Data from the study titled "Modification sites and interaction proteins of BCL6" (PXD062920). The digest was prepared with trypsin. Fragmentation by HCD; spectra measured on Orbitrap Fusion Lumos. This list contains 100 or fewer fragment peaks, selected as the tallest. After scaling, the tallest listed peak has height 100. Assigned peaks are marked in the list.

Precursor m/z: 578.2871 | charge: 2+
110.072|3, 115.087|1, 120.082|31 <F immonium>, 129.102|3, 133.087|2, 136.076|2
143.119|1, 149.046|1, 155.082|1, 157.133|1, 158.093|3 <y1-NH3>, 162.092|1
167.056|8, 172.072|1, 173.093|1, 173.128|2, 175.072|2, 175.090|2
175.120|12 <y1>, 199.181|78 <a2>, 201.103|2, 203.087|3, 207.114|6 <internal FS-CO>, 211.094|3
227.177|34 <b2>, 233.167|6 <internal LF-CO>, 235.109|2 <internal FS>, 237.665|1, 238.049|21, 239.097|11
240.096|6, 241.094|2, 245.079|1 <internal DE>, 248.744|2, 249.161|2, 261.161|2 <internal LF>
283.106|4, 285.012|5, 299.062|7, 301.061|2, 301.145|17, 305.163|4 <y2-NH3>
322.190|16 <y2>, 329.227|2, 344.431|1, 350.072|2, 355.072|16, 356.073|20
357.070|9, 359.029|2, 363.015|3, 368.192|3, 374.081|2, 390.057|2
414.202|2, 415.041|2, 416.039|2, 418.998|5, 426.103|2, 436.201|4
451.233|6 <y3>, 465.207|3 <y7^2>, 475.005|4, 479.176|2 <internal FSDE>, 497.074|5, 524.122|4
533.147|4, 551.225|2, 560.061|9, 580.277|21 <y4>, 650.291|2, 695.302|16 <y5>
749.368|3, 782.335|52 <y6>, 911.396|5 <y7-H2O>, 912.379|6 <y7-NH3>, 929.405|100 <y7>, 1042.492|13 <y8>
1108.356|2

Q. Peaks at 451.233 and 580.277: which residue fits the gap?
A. The gap amounts to 129.044; the matching residue is glutamate (E) at residue mass 129.043.

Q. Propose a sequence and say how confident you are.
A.
1) LLFSDEEFR	confident, 99%

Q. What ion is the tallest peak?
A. That peak, m/z 929.405, is y7: the last 7 residues (FSDEEFR), charge 1+.

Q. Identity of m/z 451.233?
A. For m/z 451.233, the assignment is y3: the last 3 residues (EFR), charge 1+.

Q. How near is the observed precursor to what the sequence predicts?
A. Against the calculated m/z of 578.2877, the error is -1.0 ppm.